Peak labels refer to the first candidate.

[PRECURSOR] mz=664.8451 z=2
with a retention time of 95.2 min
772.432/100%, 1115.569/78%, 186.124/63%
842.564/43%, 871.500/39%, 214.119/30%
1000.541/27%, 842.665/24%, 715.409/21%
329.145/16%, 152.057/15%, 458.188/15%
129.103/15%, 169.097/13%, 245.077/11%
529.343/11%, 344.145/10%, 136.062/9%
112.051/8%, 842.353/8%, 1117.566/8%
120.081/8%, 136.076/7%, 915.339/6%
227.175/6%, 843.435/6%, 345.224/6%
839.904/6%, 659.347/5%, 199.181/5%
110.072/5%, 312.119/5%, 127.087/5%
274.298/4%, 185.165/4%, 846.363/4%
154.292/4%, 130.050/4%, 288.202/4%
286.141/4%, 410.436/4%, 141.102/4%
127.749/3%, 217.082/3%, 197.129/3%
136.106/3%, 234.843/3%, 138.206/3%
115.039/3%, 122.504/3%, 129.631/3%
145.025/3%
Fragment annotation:
m/z 772.432: y8
m/z 1115.569: y11
m/z 186.124: a2
m/z 871.500: y9
m/z 214.119: b2
m/z 1000.541: y10
m/z 715.409: y7
m/z 329.145: b3
m/z 458.188: b4
m/z 245.077: internal DE
m/z 529.343: y5
m/z 344.145: internal VDE
m/z 345.224: y3
m/z 312.119: b3-NH3
m/z 288.202: y2
m/z 286.141: internal EVG
m/z 217.082: internal DE-CO
Rank 1: NVDEVGGEALGRL
Certainty: secure
Close rivals: n/a
Mods: none
Mass error: +1.8 ppm
Matched intensity: 63%
Cleavages seen: 8 of 12
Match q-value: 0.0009
Measured neutral mass: 1327.676 Da

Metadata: The sample material stems from Homo sapiens. The study characterizes the low molecular weight peptidome of human wound fluids (sterile acute drainage fluid after mastectomy, and dressing fluid from non-infected and infected facial skin graft wounds) to find biomarkers and antimicrobial peptides. Wound fluid mixed with 8 M urea plus RapiGest, 30 kDa cut-off filtration, filtrate peptides analysed by C18 nanoLC-MS/MS on Orbitrap Fusion or Q Exactive HF-X, top-20 data-dependent acquisition, label free. Sample conditions: material: wound fluid; method: Q Exactive HF-X, label free, data-dependent acquisition. There was no protease digestion in this experiment.